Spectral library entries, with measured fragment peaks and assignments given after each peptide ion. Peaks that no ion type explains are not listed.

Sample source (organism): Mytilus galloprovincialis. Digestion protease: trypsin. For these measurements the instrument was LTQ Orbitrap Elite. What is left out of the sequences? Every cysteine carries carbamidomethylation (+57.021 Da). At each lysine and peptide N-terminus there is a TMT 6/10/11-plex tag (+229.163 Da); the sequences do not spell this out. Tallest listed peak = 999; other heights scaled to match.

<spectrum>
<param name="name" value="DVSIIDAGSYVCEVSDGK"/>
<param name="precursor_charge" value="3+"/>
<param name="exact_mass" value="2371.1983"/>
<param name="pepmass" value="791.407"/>
<mzs>644.382 872.490 635.356 136.076 1069.571 433.298 230.170 531.298 757.469 1087.578 943.526 290.081 734.425 1000.551 133.044 345.198 1023.498 548.326 616.387 376.277 262.087 187.072 444.266 229.119</mzs>
<intensities>999 944 802 747 541 534 450 423 368 296 254 219 216 193 155 152 151 146 139 118 114 101 98 92</intensities>
<annotation>"b4" "b6" "y4" "imm. Y" "b9-H2O" "y2" "tag ion" "b3" "b5" "b9" "b7" "internal CE" "y5" "b8" "imm. C(cam)" "b1" "y7" "y3" "a4" "y1" "internal CE-CO" "internal DA" "b2" "internal ID"</annotation>
</spectrum>
Probability: 99%

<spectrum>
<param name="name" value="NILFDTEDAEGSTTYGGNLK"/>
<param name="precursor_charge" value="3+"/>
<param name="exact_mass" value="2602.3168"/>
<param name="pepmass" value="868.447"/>
<mzs>717.448 570.380 832.475 230.171 376.276 457.298 880.503 1177.584 489.358 344.214 660.421 199.071 120.080 933.532 136.075 346.123 429.299 316.218 217.082 201.087 102.055</mzs>
<intensities>999 682 632 478 469 458 295 271 242 241 172 147 145 144 121 97 93 90 61 60 56</intensities>
<annotation>"b4" "b3" "b5" "tag ion" "y1" "b2" "y6" "b8" "y2" "b1" "y4" "internal DT-H2O" "imm. F" "b6" "imm. Y" "internal DTE" "a2" "a1" "internal DT" "internal AE" "imm. E"</annotation>
</spectrum>
Probability: 99%

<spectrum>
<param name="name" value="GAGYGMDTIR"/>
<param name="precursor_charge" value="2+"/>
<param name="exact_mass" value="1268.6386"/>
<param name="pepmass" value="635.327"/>
<mzs>175.119 230.170 881.402 389.251 578.313 415.250 136.076 287.192 550.319 766.376 158.092 271.177 330.234 358.228 983.460 104.052 288.203 912.427 304.096 738.379 278.113 259.196 692.338 487.250 467.158 112.087 372.224 405.143 964.438 504.277</mzs>
<intensities>999 974 722 706 283 278 253 228 214 197 185 171 154 149 134 112 105 100 95 94 81 77 76 72 63 59 59 57 51 47</intensities>
<annotation>"y1" "tag ion" "b7" "y3" "b4" "b3" "imm. Y" "b1" "a4" "b6" "y1-NH3" "y2-NH3" "a2" "b2" "y9" "imm. M" "y2" "y8" "internal GMD" "a6" "internal GYG" "a1" "y6" "y4-NH3" "internal YGMD" "imm. R-NH3" "y3-NH3" "internal GMDT" "b8-H2O" "y4"</annotation>
</spectrum>
Probability: 99%

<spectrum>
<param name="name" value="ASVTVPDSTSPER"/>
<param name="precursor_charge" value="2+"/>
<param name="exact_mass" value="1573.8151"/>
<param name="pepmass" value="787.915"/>
<mzs>676.326 588.355 230.170 384.188 687.423 388.239 175.119 888.406 487.308 1574.821 301.207 273.212 459.312 1088.517 1274.624 401.214 659.428 570.345 213.087 360.245 227.103 560.360 471.220 300.119 899.501 669.410 987.469 488.246 287.135 871.379 185.092 199.107 1187.579 658.316 488.200 282.108</mzs>
<intensities>999 910 846 604 544 522 483 454 397 336 321 263 262 258 233 205 198 171 170 158 155 143 130 128 128 114 99 98 97 87 81 74 62 57 55 54</intensities>
<annotation>"y6" "b4" "tag ion" "y3-NH3" "b5" "b2" "y1" "y8" "b3" "prec" "b1" "a1" "a3" "y10" "y12" "y3" "a5" "b4-H2O" "internal PD" "a2" "internal PE" "a4" "y4-NH3" "internal PDS" "b7" "b5-H2O" "y9" "y4" "y2-NH3" "y8-NH3" "internal SP" "internal PE-CO" "y11" "y6-H2O" "internal PDSTS" "internal PDS-H2O"</annotation>
</spectrum>
Probability: 99%

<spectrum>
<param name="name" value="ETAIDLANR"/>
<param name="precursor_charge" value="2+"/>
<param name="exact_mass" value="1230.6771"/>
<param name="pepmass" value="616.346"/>
<mzs>759.409 473.282 230.170 531.297 175.119 1231.682 272.135 359.213 873.478 460.261 644.383 331.218 588.314 401.203 872.493 158.092 943.524 343.173 289.162 772.428 360.198 503.301 432.264 701.390 300.155 112.087 456.258</mzs>
<intensities>999 676 519 501 396 231 192 184 128 121 112 107 105 100 99 93 71 67 58 57 51 49 49 47 45 42 38</intensities>
<annotation>"b5" "y4" "tag ion" "b3" "y1" "prec" "y2-NH3" "b1" "y8" "b2" "b4" "a1" "y5" "internal TAID" "b6" "y1-NH3" "b7" "y3-NH3" "y2" "y7" "y3" "a3" "a2" "y6" "internal AID" "imm. R-NH3" "y4-NH3"</annotation>
</spectrum>
Probability: 99%

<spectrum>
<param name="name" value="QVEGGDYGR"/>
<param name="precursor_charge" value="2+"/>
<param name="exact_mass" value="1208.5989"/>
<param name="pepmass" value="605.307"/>
<mzs>230.170 136.076 395.204 175.119 815.409 358.228 158.093 330.234 624.272 232.140 215.114 586.339 852.386 112.087 457.297 753.317 607.250 700.377</mzs>
<intensities>999 981 909 781 456 411 312 305 236 214 207 180 158 142 118 115 102 86</intensities>
<annotation>"tag ion" "imm. Y" "y3" "y1" "b6" "b1" "y1-NH3" "a1" "y6" "y2" "y2-NH3" "b3" "y8" "imm. R-NH3" "b2" "y7" "y6-NH3" "b5"</annotation>
</spectrum>
Probability: 99%